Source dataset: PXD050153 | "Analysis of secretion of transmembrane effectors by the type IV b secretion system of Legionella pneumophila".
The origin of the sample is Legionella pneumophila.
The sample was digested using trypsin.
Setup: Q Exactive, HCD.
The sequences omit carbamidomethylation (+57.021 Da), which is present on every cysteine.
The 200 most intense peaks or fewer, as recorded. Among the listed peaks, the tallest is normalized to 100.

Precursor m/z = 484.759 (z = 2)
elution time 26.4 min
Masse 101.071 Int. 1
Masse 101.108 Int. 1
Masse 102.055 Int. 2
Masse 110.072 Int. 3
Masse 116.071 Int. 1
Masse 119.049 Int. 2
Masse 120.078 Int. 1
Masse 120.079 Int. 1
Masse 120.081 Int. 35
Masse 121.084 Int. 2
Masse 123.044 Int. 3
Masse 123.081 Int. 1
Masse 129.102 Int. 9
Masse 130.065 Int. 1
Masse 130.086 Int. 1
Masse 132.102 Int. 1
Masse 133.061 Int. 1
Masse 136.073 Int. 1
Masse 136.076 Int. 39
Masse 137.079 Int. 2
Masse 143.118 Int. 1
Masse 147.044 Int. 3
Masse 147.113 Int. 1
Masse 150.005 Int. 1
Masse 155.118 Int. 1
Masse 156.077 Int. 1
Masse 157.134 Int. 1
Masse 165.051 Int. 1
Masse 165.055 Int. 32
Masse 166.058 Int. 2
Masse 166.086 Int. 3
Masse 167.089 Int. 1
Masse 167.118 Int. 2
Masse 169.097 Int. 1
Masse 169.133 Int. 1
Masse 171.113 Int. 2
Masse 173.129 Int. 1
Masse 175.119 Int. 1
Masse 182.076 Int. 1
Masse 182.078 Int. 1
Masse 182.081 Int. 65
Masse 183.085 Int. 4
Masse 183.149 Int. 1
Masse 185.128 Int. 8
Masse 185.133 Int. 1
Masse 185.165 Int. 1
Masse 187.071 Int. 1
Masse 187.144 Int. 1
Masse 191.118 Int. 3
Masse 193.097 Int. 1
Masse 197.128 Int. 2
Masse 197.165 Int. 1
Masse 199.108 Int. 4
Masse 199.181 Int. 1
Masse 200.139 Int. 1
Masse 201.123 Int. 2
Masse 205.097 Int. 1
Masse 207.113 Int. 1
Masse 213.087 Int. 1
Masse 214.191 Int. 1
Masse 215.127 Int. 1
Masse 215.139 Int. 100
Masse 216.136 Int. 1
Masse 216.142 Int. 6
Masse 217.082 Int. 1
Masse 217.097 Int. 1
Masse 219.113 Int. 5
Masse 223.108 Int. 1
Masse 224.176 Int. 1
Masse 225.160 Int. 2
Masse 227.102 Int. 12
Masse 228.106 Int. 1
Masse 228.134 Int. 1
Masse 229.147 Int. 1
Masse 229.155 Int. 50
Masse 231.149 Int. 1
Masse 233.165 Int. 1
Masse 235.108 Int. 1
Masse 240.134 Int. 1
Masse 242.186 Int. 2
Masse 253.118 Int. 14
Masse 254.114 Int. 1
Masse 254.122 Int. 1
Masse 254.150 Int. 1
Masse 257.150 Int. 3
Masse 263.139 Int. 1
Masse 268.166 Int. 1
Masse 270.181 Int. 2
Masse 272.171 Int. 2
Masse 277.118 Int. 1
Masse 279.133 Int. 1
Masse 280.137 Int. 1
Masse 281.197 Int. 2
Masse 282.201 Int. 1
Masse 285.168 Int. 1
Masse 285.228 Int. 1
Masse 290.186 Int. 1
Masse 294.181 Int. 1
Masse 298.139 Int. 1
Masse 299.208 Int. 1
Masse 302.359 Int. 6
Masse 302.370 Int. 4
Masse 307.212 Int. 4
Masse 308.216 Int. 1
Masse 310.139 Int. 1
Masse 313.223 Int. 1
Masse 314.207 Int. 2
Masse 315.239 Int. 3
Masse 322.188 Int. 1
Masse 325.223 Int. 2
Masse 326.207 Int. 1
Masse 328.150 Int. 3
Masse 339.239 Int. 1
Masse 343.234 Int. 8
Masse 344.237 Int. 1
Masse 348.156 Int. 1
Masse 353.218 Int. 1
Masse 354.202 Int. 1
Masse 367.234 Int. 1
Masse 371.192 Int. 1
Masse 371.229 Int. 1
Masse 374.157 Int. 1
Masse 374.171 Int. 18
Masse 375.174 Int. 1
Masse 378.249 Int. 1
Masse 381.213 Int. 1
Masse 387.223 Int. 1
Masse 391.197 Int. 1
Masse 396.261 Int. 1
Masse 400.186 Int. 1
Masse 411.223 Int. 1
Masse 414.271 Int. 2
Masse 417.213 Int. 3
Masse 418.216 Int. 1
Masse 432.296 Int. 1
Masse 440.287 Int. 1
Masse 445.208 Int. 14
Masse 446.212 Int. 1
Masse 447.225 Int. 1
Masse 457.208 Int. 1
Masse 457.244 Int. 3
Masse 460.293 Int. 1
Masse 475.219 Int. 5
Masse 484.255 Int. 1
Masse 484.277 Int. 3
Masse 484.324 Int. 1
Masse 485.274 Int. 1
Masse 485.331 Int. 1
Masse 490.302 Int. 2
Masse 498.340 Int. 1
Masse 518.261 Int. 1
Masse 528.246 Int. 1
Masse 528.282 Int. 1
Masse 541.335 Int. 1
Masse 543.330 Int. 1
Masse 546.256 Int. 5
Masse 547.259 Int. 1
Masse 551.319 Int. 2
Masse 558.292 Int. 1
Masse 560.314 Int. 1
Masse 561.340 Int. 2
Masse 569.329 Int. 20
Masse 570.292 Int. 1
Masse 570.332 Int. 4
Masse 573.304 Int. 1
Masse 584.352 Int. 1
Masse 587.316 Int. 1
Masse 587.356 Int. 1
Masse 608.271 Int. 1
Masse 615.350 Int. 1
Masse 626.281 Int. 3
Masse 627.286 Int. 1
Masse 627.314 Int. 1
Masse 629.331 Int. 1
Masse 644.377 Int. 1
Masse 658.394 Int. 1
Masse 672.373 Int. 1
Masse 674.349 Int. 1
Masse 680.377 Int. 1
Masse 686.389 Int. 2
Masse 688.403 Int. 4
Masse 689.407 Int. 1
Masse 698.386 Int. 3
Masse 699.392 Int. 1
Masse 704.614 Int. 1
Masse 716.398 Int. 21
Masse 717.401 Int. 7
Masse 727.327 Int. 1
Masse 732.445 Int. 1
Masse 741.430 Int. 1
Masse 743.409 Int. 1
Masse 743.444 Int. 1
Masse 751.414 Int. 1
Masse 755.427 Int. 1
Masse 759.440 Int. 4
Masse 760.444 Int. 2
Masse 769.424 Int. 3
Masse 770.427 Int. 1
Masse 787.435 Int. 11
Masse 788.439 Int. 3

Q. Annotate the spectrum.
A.
101.108 → a(1)
102.055 → E immonium
120.081 → F immonium
121.084 → F immonium isotope
136.076 → Y immonium
137.079 → Y immonium isotope
182.081 → y(1)
183.085 → y(1) isotope
214.191 → a(2)
224.176 → b(2)-H2O
225.160 → b(2)-NH3
235.108 → y(2)-H2O
242.186 → b(2)
253.118 → y(2)
254.122 → y(2) isotope
285.168 → b(5)++
310.139 → internal TPE-H2O
315.239 → a(3)
325.223 → b(3)-H2O
326.207 → b(3)-NH3
328.150 → internal TPE
343.234 → b(3)
344.237 → b(3) isotope
348.156 → internal EFA
374.171 → internal PEF
375.174 → internal PEF isotope
400.186 → y(3)
440.287 → b(4)
445.208 → internal PEFA
446.212 → internal PEFA isotope
475.219 → internal TPEF
541.335 → a(5)
551.319 → b(5)-H2O
569.329 → b(5)
570.332 → b(5) isotope
608.271 → y(5)-H2O
626.281 → y(5)
627.286 → y(5) isotope
688.403 → a(6)
689.407 → a(6) isotope
698.386 → b(6)-H2O
699.392 → b(6)-H2O isotope
716.398 → b(6)
717.401 → b(6) isotope
727.327 → y(6)
759.440 → a(7)
760.444 → a(7) isotope
769.424 → b(7)-H2O
770.427 → b(7)-H2O isotope
787.435 → b(7)
788.439 → b(7) isotope

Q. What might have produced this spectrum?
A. KITPEFAY, probability 98%

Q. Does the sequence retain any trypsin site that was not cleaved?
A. 1 skipped, after K1.

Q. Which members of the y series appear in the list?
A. y1, y2, y3, y5 and y6.

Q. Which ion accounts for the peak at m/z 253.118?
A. m/z 253.118, ion y(2), the last 2 residues (AY), charge 1+.

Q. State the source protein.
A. Autotransporter outer membrane beta-barrel domain-containing protein (JBK99_00990, A0AAN5PZF5), residues 49 to 56; number of other genes with the same peptide: 3.